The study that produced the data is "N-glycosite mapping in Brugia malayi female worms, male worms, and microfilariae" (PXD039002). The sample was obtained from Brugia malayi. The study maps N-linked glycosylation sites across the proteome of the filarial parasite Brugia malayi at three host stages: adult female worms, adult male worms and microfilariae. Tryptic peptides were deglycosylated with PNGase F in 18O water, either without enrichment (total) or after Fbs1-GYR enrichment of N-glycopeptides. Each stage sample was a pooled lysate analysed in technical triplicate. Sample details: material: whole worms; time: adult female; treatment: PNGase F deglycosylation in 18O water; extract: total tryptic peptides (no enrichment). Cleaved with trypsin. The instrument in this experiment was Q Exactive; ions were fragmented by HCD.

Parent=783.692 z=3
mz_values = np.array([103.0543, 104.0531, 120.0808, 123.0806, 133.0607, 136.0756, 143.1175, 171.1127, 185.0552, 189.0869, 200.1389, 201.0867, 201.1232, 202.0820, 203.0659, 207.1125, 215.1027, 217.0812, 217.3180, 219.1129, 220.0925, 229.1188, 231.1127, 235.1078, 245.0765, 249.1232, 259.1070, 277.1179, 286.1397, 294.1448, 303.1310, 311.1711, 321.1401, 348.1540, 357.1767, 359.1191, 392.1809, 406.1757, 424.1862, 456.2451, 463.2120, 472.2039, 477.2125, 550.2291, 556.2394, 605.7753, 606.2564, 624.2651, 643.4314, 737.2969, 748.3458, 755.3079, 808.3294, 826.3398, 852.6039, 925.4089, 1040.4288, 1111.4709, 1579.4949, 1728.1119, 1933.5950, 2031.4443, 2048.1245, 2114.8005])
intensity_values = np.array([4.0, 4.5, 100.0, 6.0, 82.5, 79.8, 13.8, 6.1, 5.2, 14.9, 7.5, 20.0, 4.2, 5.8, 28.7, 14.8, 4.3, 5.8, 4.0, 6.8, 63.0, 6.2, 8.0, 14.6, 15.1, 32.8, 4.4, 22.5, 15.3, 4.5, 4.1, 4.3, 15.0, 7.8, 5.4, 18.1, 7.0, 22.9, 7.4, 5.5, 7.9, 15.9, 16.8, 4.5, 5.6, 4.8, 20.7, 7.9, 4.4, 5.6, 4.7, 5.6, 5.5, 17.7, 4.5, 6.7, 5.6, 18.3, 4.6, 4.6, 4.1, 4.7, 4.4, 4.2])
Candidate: EFFAEMAVDAVAYLDENLTSN, probability 99%
PTMs: none; Elemental formula: C104H153N23O37S; Calculated monoisotopic mass: 2348.0518 Da; Bond coverage: 11 of 20; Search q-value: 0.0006; Cleavage: one end was not made by the enzyme; Order not shown by the fragments: E1-F2, A4-E5, V11-L18
Fragment ions: y1 (133.0607), y2 (220.0925), y3 (321.1401), b2 (277.1179), b3 (424.1862), b5 (624.2651), b6 (755.3079), b7 (826.3398), b8 (925.4089), b9 (1040.4288), b10 (1111.4709), y2-H2O (202.0820), y2-NH3 (203.0659), y3-H2O (303.1310), b2-H2O (259.1070), b3-H2O (406.1757), b4-H2O (477.2125), b5-H2O (606.2564), b6-H2O (737.2969), b7-H2O (808.3294), a2 (249.1232), int(AV-CO) (143.1175), int(AV) (171.1127), int(TS) (189.0869), int(AE) (201.0867), int(LD-CO) (201.1232), int(AY-CO) (207.1125), int(VD) (215.1027), int(DE-CO) (217.0812), int(FA) (219.1129), int(LD) (229.1188), int(AY) (235.1078), int(DE) (245.0765), int(AVD) (286.1397), int(FAE) (348.1540), int(ENL) (357.1767), int(DEN) (359.1191), int(YLD) (392.1809), int(LDEN) (472.2039), imm(M) (104.0531), imm(F) (120.0808), imm(Y) (136.0756)